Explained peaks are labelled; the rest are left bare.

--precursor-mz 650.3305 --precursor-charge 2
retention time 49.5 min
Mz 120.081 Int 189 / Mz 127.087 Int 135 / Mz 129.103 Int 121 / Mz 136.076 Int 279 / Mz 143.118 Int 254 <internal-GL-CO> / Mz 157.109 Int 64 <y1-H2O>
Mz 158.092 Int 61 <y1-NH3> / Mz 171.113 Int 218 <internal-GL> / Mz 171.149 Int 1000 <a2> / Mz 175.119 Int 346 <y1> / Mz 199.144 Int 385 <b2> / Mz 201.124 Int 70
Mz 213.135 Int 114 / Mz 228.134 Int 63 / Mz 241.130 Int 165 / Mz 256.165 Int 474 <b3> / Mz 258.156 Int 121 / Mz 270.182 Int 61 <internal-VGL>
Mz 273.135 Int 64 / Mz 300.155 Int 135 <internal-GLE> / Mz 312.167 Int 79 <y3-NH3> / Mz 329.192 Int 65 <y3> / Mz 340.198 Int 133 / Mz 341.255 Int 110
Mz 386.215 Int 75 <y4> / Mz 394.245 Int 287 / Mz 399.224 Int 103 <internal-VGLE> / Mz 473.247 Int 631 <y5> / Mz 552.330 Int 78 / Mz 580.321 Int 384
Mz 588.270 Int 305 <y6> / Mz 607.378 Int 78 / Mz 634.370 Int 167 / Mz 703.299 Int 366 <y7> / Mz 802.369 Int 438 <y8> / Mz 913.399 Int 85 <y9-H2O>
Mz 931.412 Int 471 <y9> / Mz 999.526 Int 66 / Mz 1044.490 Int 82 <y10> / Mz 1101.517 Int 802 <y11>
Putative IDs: {"VVGLEVDDSGPGR": "99%"}
Error: -0.2 ppm | Intensity explained: 71% | Protein match: DNA replication licensing factor MCM5 (PTSG_07071, F2UDZ1) | Protein positions: 287-299 | Observed mass: 1298.646 Da | Residues the ladder does not order: P11-G12

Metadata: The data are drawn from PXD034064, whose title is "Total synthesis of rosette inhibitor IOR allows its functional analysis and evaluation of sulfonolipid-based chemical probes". The sample was digested using trypsin.